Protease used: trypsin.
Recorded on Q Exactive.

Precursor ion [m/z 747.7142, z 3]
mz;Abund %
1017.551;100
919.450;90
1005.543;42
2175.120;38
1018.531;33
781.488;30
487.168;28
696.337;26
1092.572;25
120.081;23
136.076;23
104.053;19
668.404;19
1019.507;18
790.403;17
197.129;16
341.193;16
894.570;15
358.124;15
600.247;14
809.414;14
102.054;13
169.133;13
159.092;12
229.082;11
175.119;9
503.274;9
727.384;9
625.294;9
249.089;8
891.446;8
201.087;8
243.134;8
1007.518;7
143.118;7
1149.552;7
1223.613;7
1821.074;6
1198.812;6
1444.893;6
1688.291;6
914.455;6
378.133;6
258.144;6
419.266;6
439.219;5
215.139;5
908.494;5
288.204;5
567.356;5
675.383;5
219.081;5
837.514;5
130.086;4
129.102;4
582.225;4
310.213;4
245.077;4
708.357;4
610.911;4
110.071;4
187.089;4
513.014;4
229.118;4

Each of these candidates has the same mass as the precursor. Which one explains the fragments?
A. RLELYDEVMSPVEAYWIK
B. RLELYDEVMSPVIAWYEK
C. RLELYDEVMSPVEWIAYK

B.

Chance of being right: 99%
Peaks accounted for:
mz,ion
102.054,Imm-E
104.053,Imm-M
129.102,y1-H2O+
130.086,y1-NH3+
136.076,Imm-Y
159.092,Imm-W
169.133,internal PV-CO
197.129,internal PV
215.139,internal LE-CO
219.081,internal MS
229.118,internal EV
243.134,internal LE
245.077,internal DE
258.144,y2-H2O+
310.213,internal PVI
439.219,y3+
503.274,y8++
625.294,y4+
675.383,b5+
696.337,y5+
708.357,b12-NH3++
790.403,b6+
809.414,y6+
891.446,y7-NH3+
908.494,y7+
919.450,b7+
1005.543,y8+
1018.531,b8+
1092.572,y9+
1149.552,b9+
1223.613,y10+